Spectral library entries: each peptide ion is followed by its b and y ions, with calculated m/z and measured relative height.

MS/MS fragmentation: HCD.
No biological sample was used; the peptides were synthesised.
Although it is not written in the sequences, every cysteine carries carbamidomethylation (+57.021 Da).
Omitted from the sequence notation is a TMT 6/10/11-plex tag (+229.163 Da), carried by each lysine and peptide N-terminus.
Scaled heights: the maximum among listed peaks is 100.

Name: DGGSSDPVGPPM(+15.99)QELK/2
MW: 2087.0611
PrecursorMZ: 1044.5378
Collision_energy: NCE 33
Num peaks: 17
345.197 21 b1+
376.276 31 y1+
402.219 5 b2+
459.240 6 b3+
489.360 18 y2+
546.272 9 b4+
618.402 8 y3+
633.304 7 b5+
746.461 5 y4+
748.331 100 b6+
845.384 5 b7+
944.452 14 b8+
990.549 1 y6+
1001.474 10 b9+
1087.602 2 y7+
1144.623 2 y8+
1340.745 2 y10+

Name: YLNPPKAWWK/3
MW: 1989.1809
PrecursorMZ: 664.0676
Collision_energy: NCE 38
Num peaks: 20
376.276 31 y1+
393.234 56 b1+
506.318 34 b2+
562.355 25 y2+
586.366 17 b6++
588.868 5 y5++
620.361 69 b3+
621.884 18 b7++
637.395 20 y6++
685.921 100 y7++
714.924 13 b8++
717.413 4 b4+
742.943 19 y8++
748.434 20 y3+
799.485 12 y9++
807.964 3 b9++
819.471 13 y4+
1176.729 2 y5+
1273.782 4 y6+
1370.835 3 y7+

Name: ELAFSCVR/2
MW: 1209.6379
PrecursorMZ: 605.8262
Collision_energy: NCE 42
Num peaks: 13
175.119 100 y1+
274.187 11 y2+
359.213 74 b1+
434.218 5 y3+
472.297 50 b2+
521.250 10 y4+
543.334 97 b3+
668.318 10 y5+
690.402 40 b4+
739.356 14 y6+
777.434 24 b5+
852.440 29 y7+
937.465 8 b6+

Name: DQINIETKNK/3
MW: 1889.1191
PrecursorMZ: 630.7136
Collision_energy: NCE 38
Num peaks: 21
345.197 100 b1+
376.276 42 y1+
424.292 14 y3++
473.256 65 b2+
474.816 79 y4++
490.319 40 y2+
539.337 23 y5++
586.340 37 b3+
595.879 21 y6++
652.901 56 y7++
700.383 58 b4+
700.911 21 b8++
709.443 35 y8++
757.933 19 b9++
773.472 70 y9++
813.467 21 b5+
847.577 7 y3+
942.509 26 b6+
948.624 14 y4+
1077.667 7 y5+
1304.794 7 y7+

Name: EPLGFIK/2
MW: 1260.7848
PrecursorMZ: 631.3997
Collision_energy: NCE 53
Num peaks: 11
359.213 100 b1+
376.276 67 y1+
456.266 29 b2+
489.360 23 y2+
569.350 13 b3+
626.371 20 b4+
636.428 6 y3+
693.450 13 y4+
773.440 3 b5+
806.534 3 y5+
903.586 4 y6+

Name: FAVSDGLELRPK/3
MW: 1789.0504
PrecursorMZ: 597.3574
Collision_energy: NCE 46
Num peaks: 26
237.168 7 y2++
371.760 22 y4++
376.276 27 y1+
377.239 37 b1+
448.276 51 b2+
473.328 100 y2+
521.335 22 y7++
547.344 25 b3+
622.364 2 y9++
629.430 2 y3+
634.376 9 b4+
671.898 2 y10++
707.417 4 y11++
742.514 8 y4+
749.403 27 b5+
806.425 34 b6+
871.556 3 y5+
919.509 7 b7+
1041.662 10 y7+
1048.551 6 b8+
1156.689 3 y8+
1161.635 1 b9+
1243.721 8 y9+
1342.789 2 y10+
1413.826 2 y11+
1414.789 2 b11+

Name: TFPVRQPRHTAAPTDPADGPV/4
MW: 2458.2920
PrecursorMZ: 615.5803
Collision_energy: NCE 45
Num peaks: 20
215.139 100 y2+
272.160 12 y3+
331.218 13 b1+
415.758 8 b5++
478.286 28 b2+
479.787 5 b6++
483.947 5 b10+++
507.626 11 b11+++
531.305 21 b12+++
563.656 10 b13+++
597.339 11 b14+++
606.364 11 b8++
635.681 94 b15+++
674.407 5 b4+
725.417 5 b10++
730.054 5 b18+++
760.936 7 b11++
796.455 10 b12++
895.505 7 b14++
953.018 18 b15++

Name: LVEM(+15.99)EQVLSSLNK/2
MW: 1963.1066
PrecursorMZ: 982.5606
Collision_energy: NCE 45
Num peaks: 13
343.254 100 b1+
376.276 29 y1+
442.323 48 b2+
490.319 22 y2+
571.365 52 b3+
603.403 9 y3+
690.435 12 y4+
718.401 2 b4+
777.467 12 y5+
847.443 2 b5+
890.551 7 y6+
975.502 2 b6+
989.619 2 y7+

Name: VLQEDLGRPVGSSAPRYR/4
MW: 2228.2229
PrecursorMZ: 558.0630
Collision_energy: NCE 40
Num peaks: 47
175.119 31 y1+
296.172 10 y4++
329.239 50 b1+
331.690 5 y5++
338.182 12 y2+
363.865 3 y10+++
375.206 3 y6++
415.899 2 y11+++
418.722 2 y7++
434.906 3 y12+++
442.323 52 b2+
447.233 17 y8++
472.600 100 y13+++
496.767 13 y9++
510.943 12 y14+++
545.294 76 y10++
553.957 1 y15+++
570.381 31 b3+
570.832 13 b8++
591.336 10 y4+
596.643 6 y16+++
619.359 1 b9++
623.344 5 y11++
631.357 7 b16+++
634.338 19 y17+++
651.855 3 y12++
662.373 2 y5+
668.893 2 b10++
685.711 2 b17+++
697.404 7 b11++
699.424 16 b4+
708.397 13 y13++
740.920 7 b12++
749.405 3 y6+
765.910 6 y14++
784.436 9 b13++
814.451 70 b5+
819.954 2 b14++
830.432 9 y15++
836.437 3 y7+
893.459 8 y8+
894.461 13 y16++
927.535 3 b6+
951.003 8 y17++
984.556 5 b7+
992.527 3 y9+
1089.580 5 y10+

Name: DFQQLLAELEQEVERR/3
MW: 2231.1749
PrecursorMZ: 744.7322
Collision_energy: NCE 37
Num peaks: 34
166.114 62 y2++
175.119 56 y1+
280.169 22 y4++
331.220 25 y2+
344.690 3 y5++
345.197 31 b1+
408.720 31 y6++
460.263 3 y3+
473.241 6 y7++
492.266 25 b2+
529.783 31 y8++
559.331 6 y4+
594.304 6 y9++
620.324 47 b3+
629.823 9 y10++
686.365 6 y11++
688.374 3 y5+
742.907 6 y12++
748.383 100 b4+
806.936 6 y13++
816.432 9 y6+
861.467 69 b5+
870.966 6 y14++
944.500 34 y15++
945.475 25 y7+
974.551 25 b6+
1029.539 19 b15++
1045.588 16 b7+
1058.559 6 y8+
1174.631 19 b8+
1187.601 6 y9+
1258.639 6 y10+
1287.715 3 b9+
1416.757 6 b10+

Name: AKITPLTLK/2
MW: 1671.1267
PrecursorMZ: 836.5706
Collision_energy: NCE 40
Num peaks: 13
301.207 18 b1+
376.276 100 y1+
489.360 26 y2+
590.407 23 y3+
658.465 77 b2+
686.471 10 y8++
771.549 53 b3+
800.544 63 y5+
872.597 51 b4+
901.592 22 y6+
1014.676 16 y7+
1082.734 19 b6+
1183.781 16 b7+

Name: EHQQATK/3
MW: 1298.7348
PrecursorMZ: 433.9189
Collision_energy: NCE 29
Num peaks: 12
239.165 3 y2++
248.639 19 b2++
312.669 66 b3++
359.213 25 b1+
376.276 36 y1+
376.698 86 b4++
412.217 21 b5++
477.323 90 y2+
496.272 100 b2+
548.361 95 y3+
624.330 36 b3+
676.419 32 y4+

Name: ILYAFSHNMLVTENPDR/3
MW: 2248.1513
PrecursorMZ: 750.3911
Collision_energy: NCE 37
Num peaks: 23
175.119 70 y1+
290.146 1 y2+
343.254 45 b1+
387.199 19 y3+
456.338 52 b2+
501.242 28 y4+
531.303 19 b7++
588.324 61 b8++
619.402 69 b3+
630.284 11 y5+
653.844 10 b9++
663.317 2 y11++
690.439 100 b4+
710.386 4 b10++
731.332 38 y6+
830.400 44 y7+
837.507 56 b5+
924.539 71 b6+
943.484 33 y8+
1061.598 3 b7+
1074.525 26 y9+
1188.568 28 y10+
1412.659 3 y12+

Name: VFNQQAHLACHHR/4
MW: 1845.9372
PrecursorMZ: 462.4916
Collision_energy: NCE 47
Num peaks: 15
156.593 2 y2++
175.119 66 y1+
225.122 4 y3++
305.137 3 y4++
312.178 26 y2+
329.239 100 b1+
449.237 14 y3+
465.727 6 y7++
476.307 41 b2+
590.350 23 b3+
609.267 11 y4+
680.305 31 y5+
718.409 6 b4+
793.389 20 y6+
930.448 3 y7+